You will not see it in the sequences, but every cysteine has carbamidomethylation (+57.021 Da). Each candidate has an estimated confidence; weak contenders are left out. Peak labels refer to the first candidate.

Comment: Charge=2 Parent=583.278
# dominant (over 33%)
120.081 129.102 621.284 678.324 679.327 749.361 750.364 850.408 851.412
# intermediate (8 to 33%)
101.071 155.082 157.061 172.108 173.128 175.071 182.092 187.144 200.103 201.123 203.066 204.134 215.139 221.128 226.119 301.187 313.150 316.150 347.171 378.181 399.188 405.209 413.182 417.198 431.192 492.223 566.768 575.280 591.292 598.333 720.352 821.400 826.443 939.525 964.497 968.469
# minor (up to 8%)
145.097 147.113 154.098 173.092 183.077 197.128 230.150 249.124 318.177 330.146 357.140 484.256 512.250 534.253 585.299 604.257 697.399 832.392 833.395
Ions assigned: 147.113 y1 | 378.181 y3 | 492.223 y4 | 591.292 y5 | 678.324 y6 | 749.361 y7 | 850.408 y8 | 203.066 b2 | 316.150 b3 | 417.198 b4 | 129.102 y1-H2O | 201.123 y2-NH3 | 832.392 y8-H2O | 399.188 b4-H2O | 175.071 a2
Proposed peptide: SDITASVNCAK - 99%
Modified residues: only the fixed ones
Chemical formula: C46H80N14O19S
Calculated mass: 1164.5445 Da
Intensity explained: 28%
Cleavages seen: 8 of 10
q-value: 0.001
Cleavage: one end was not made by the enzyme

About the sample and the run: Proteins were digested with trypsin. MS2 spectra: HCD, acquired on Orbitrap Exploris 480.